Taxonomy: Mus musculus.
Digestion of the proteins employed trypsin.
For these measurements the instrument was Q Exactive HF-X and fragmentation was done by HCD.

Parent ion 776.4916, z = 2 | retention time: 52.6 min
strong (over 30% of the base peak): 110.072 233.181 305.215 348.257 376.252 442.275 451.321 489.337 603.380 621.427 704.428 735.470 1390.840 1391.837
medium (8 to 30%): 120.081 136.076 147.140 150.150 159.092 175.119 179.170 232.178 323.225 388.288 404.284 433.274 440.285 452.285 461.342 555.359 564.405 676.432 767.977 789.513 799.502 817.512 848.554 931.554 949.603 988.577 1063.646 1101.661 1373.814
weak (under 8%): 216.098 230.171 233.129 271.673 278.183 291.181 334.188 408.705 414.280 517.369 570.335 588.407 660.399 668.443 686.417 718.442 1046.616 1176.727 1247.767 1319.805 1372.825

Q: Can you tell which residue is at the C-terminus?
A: The residue is lysine (K).

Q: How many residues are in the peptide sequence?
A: It contains 9 residues.

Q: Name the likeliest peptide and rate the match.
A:
1. (+304.21)-AINTLNGLK(+304.21) - 0.99

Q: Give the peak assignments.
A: 376.252 [b1]; 451.321 [y1]; 305.215 [cleaved tag]; 621.427 [y3]; 489.337 [b2]; 704.428 [b4]; 603.380 [b3]; 735.470 [y4]; 348.257 [a1]; 931.554 [b6]; 817.512 [b5]; 988.577 [b7]; 848.554 [y5]; 1063.646 [y7]; 564.405 [y2]; 1101.661 [b8]; 461.342 [a2]; 676.432 [a4]; 949.603 [y6]; 799.502 [b5-H2O]; 789.513 [a5]; 767.977 [prec-NH3^2]; 1176.727 [y8]; 686.417 [b4-H2O]; 718.442 [y4-NH3]; 216.098 [NT internal]; 1046.616 [y7-NH3]

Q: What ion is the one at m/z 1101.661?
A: m/z 1101.661 is due to b8, that is, the first 8 residues (AINTLNGL), charge 1+.